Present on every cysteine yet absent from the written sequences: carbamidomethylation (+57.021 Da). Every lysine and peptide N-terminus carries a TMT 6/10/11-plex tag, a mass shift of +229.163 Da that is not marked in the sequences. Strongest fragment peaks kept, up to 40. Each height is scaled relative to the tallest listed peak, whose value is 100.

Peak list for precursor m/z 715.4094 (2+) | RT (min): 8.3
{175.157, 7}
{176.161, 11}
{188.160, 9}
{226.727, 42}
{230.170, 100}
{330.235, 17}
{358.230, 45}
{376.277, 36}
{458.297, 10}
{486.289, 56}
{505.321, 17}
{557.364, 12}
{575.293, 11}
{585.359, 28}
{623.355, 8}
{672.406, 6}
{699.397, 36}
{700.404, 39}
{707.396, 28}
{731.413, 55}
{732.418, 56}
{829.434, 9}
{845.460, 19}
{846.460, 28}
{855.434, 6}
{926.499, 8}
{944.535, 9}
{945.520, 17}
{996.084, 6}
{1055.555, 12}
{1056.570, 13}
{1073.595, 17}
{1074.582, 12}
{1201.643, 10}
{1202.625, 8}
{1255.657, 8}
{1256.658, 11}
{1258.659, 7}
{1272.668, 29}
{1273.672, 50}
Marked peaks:
376.277 y1 +K
505.321 y2 +E
731.413 y4 +PE
845.460 y5 +N
944.535 y6 +V
358.230 b1 +Q
486.289 b2 +Q
585.359 b3 +V
699.397 b4 +N
1055.555 y7-NH3
330.235 a1
458.297 a2
557.364 a3
230.170 intact tag
1056.570 y7-NH3 iso1
What it could be:
* QQVNPEEK: almost certain
PTMs: only the fixed ones | Matched intensity: 51% | Cleavages seen: 6 of 7 | Precursor neutral mass: 1428.804 Da | Order not shown by the fragments: P5-E6

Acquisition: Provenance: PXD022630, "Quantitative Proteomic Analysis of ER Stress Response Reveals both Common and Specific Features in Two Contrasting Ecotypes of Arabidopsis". The sample originates from Arabidopsis thaliana. The sample: material: whole seedlings. Enzyme used for proteolysis: trypsin. How were the spectra acquired? On Q Exactive, using HCD.